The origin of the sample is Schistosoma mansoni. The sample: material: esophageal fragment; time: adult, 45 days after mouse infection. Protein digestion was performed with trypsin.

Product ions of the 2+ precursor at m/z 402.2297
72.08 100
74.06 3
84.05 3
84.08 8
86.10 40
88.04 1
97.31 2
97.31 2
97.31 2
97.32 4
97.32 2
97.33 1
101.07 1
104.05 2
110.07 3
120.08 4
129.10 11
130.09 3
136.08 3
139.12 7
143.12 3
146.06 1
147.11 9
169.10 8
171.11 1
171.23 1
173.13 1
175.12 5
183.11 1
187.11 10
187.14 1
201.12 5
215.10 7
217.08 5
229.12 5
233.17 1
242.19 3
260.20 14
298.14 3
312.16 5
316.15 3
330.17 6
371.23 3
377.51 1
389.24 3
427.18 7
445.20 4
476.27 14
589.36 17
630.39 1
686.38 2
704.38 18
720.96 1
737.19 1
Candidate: VDLSELK (95%)
Monoisotopic mass: 802.4436 Da; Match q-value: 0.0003; Neutral mass: 802.445 Da; Residues whose order the peaks leave open: none
Annotation: 147.11 y1, 260.20 y2, 389.24 y3, 476.27 y4, 589.36 y5, 704.38 y6, 215.10 b2, 129.10 y1-H2O, 130.09 y1-NH3, 242.19 y2-H2O, 371.23 y3-H2O, 686.38 y6-H2O, 187.11 a2, 173.13 int LS-CO, 183.11 int LS-H2O, 201.12 int LS, 217.08 int SE, 229.12 int DL, 298.14 int DLS-H2O, 312.16 int LSE-H2O, 316.15 int DLS, 330.17 int LSE, 445.20 int DLSE, 72.08 imm(V), 84.05 imm(E-H2O), 84.08 imm(K-NH3), 86.10 imm(L/I), 88.04 imm(D)